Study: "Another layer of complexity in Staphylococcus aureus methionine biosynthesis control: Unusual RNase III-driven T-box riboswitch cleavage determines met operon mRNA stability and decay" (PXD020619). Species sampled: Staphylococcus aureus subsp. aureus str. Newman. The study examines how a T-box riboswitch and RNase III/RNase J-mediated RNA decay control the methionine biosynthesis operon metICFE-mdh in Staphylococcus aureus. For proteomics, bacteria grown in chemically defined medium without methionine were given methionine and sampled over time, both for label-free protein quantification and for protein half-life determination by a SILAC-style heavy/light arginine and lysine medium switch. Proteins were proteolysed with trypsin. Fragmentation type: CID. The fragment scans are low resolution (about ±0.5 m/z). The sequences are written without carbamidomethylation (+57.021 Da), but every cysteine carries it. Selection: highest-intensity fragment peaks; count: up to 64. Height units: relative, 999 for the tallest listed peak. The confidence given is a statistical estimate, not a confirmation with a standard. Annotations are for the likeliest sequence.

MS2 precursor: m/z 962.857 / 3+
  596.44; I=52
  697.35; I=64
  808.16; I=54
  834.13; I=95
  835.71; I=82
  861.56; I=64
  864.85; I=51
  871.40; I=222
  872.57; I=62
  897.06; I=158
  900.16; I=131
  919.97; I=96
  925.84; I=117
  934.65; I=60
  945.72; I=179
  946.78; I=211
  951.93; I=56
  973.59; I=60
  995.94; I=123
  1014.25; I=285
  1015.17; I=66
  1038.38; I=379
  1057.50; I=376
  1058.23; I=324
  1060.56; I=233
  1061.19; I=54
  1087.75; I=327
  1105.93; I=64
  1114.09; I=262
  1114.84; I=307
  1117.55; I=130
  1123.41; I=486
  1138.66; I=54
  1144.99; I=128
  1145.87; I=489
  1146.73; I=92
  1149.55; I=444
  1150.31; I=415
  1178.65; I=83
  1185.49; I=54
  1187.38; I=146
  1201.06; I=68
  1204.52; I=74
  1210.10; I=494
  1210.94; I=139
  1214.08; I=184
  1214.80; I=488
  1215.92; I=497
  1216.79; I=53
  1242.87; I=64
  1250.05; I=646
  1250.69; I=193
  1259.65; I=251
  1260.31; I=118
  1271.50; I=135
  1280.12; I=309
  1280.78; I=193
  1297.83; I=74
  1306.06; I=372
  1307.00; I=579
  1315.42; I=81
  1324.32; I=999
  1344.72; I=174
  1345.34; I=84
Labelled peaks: y14^2 = 835.71, b8 = 861.56, y19^2 = 1057.50, y20^2 = 1114.09, y21^2 = 1149.55, y22^2 = 1214.08, y24^2 = 1306.06
Putative peptide: YIIAEALSDAVAEALDWDK(+8)ASIK(+8)LEK(+8), 45%; else anything else, 55%
Neutral mass: 2885.549 Da